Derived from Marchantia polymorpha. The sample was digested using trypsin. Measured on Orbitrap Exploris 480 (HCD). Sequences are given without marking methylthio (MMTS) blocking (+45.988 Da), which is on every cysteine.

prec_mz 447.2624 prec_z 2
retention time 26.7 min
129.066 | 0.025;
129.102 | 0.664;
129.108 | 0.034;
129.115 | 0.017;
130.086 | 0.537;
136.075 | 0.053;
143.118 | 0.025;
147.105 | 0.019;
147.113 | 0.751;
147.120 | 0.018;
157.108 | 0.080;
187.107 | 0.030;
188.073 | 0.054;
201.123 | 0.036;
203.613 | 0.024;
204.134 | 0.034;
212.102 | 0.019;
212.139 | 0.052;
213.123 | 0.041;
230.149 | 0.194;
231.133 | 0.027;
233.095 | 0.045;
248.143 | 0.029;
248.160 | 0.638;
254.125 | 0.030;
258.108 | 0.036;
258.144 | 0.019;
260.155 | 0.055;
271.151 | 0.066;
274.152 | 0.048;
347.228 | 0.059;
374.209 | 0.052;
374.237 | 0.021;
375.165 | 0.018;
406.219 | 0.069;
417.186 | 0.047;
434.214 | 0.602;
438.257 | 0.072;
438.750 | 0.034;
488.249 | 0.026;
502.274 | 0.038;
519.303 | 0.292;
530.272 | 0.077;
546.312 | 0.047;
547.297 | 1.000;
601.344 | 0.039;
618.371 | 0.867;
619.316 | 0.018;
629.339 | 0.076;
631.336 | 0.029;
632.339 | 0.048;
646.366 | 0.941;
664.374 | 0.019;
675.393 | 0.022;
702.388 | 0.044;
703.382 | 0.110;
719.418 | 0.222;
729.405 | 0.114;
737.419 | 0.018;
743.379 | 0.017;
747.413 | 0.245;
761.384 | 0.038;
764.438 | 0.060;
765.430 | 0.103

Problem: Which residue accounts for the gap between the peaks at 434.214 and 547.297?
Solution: The gap comes to 113.083. The residue that fits is leucine or isoleucine (L/I), residue mass 113.084.

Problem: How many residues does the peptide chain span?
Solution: 7 residues in total.

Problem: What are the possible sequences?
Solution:
1. RNYLVTK (prob. 0.99)

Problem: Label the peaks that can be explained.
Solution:
m/z 129.102: y1-H2O
m/z 129.115: a1
m/z 130.086: y1-NH3
m/z 136.075: imm. Y
m/z 147.113: y1
m/z 201.123: int VT
m/z 230.149: y2-H2O
m/z 231.133: y2-NH3
m/z 248.160: y2
m/z 254.125: b2-NH3
m/z 271.151: b2
m/z 274.152: b4++
m/z 347.228: y3
m/z 374.209: b6++
m/z 406.219: a3
m/z 417.186: b3-NH3
m/z 434.214: b3
m/z 438.257: parent-H2O++
m/z 438.750: parent-NH3++
m/z 519.303: a4
m/z 530.272: b4-NH3
m/z 547.297: b4
m/z 618.371: a5
m/z 629.339: b5-NH3
m/z 646.366: b5
m/z 719.418: a6
m/z 729.405: b6-H2O
m/z 737.419: y6
m/z 747.413: b6

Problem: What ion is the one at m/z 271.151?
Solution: The peak at m/z 271.151 is assigned to b2, which represents the first 2 residues (RN), charge 1+.

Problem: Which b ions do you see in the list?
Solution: b2, b3, b4, b5 and b6.